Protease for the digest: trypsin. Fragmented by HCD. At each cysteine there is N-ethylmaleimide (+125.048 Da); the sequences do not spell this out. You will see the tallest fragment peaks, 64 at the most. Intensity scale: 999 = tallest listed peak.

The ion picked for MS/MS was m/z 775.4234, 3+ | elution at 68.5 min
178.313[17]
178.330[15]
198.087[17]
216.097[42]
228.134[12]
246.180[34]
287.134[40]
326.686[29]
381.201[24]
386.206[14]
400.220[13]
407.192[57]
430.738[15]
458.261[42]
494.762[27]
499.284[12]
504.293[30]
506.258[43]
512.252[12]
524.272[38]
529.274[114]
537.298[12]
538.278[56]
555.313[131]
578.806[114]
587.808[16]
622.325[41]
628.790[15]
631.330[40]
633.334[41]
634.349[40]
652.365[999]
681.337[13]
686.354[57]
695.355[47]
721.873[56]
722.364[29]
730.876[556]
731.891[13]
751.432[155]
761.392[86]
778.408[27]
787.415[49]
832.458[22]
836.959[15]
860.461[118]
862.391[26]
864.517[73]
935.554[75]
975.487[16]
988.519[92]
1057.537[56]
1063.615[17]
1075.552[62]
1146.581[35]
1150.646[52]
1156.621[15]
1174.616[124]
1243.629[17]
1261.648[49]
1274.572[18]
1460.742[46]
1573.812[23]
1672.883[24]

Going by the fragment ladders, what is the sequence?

From precursor m/z 775.4234 and charge 3+, the neutral mass comes to 2323.248 Da.

y series, reading in from the C-terminus, initial value water plus a proton (19.018):
y2 246.180: +227.162 = possibly K + V
y4 458.261: +212.081 = possibly D + P
y5 555.313: +97.052 = P
y6 652.365: +97.052 = P
y7 751.432: +99.067 = V
y8 864.517: +113.085 = L/I
y9 935.554: +71.037 = A
y10 1063.615: +128.061 = Q
y11 1150.646: +87.031 = S
Gap from the last y ion to MH+: 1173.61 = unidentified residues

Take a proton (1.007) as the start and read the b series from the N-terminus:
b(n) 504.293: +503.286 = unidentified residues
b(n) 633.334: +129.041 = E
b(n) 761.392: +128.058 = Q
b(n) 860.461: +99.069 = V
b(n) 988.519: +128.058 = Q
b(n) 1075.552: +87.033 = S
b(n) 1174.616: +99.064 = V
b(n) 1261.648: +87.032 = S
b(n) 1460.742: +199.094 = possibly A + Q
b(n) 1573.812: +113.070 = L/I
b(n) 1672.883: +99.071 = V

What the steps support is [503.286]EQVQSVSQALVPP[212.081][227.162]; they leave the rest open. Read L as L or I.

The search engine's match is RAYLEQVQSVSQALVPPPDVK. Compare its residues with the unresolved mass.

503.286 Da is RAYL, whose residues add up to 503.286.
212.081 Da is PD, whose residues add up to 212.080.
227.162 Da is VK, whose residues add up to 227.163.
Peptide mass: 2323.254 Da (calculated).

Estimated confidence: high
Marked peaks: internal QS-H2O (198.087), internal QS (216.097), internal QV (228.134), y2 (246.180), internal SQA (287.134), y6++ (326.686), b6++ (381.201), internal SQAL (400.220), internal PPPD (407.192), b7++ (430.738), y4 (458.261), b8++ (494.762), b4 (504.293), internal PPPDV (506.258), b9-H2O++ (529.274), y5-H2O (537.298), b9++ (538.278), y5 (555.313), b10-H2O++ (578.806), b10++ (587.808), b11-H2O++ (622.325), b11++ (631.330), b5 (633.334), y6-H2O (634.349), y6 (652.365), b12-H2O++ (686.354), b12++ (695.355), b13-H2O++ (721.873), b13-NH3++ (722.364), b13++ (730.876), y7 (751.432), b6 (761.392), b14-H2O++ (778.408), b14++ (787.415), b15++ (836.959), b7 (860.461), y8 (864.517), y9 (935.554), b8 (988.519), b9-H2O (1057.537), y10 (1063.615), b9 (1075.552), y11 (1150.646), b10-H2O (1156.621), b10 (1174.616), b11-H2O (1243.629), b11 (1261.648), b13 (1460.742), b14 (1573.812), b15 (1672.883)